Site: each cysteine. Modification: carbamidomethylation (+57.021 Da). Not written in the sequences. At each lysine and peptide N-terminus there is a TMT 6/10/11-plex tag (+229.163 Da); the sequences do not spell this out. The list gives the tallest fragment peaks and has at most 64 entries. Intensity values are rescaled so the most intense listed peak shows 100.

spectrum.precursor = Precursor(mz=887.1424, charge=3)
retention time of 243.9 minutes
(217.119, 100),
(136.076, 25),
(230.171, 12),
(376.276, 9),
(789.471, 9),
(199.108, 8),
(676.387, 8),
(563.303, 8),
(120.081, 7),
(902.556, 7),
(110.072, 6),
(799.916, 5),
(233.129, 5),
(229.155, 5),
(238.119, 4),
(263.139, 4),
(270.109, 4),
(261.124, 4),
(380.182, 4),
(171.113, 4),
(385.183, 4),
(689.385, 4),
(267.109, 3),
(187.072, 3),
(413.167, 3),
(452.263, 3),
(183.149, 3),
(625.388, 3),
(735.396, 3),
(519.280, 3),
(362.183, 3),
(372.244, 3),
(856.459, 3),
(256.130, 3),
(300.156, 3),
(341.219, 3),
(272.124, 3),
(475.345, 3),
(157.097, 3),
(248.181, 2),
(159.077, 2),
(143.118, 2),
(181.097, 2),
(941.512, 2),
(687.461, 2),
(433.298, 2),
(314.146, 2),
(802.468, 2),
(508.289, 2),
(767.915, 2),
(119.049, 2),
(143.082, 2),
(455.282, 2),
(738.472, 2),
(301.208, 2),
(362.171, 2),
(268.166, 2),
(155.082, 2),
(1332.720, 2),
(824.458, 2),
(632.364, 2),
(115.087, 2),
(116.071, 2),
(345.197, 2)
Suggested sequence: AAM[Oxidation]LGITGCLVHEILGVDALYPT
ID confidence: about even, 50%
Competing matches: AAM[Oxidation]LGITGCLVHELLGVDALYPT (about even, 50%)
I/L variants: identical fragment masses.
Peak labels (top candidate):
* 110.072 = immonium H
* 136.076 = immonium Y
* 143.118 = internal-LG-CO
* 157.097 = internal-GV
* 159.077 = internal-TG
* 171.113 = internal-LG
* 187.072 = internal-DA
* 199.108 = y2-H2O
* 217.119 = y2
* 230.171 = whole tag
* 233.129 = internal-YP-CO
* 261.124 = internal-YP
* 267.109 = internal-HE
* 272.124 = internal-GVD
* 300.156 = internal-DAL
* 301.208 = b1
* 362.171 = y3-H2O
* 372.244 = b2
* 380.182 = y3
* 455.282 = b3-CH4SO
* 519.280 = b3
* 625.388 = b5-CH4SO
* 632.364 = b4
* 689.385 = b5
* 735.396 = b12^2
* 738.472 = b6-CH4SO
* 799.916 = b13^2
* 802.468 = b6
* 856.459 = b14^2
* 941.512 = b16^2
* 1332.720 = b11

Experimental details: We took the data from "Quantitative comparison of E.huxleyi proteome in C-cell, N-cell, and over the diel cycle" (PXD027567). Species sampled: Emiliania huxleyi. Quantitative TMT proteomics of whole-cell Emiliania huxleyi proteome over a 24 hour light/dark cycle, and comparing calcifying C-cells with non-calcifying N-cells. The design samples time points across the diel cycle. The protein sample was treated with trypsin for digestion. Fragmentation was carried out by HCD, with Q Exactive HF as the instrument.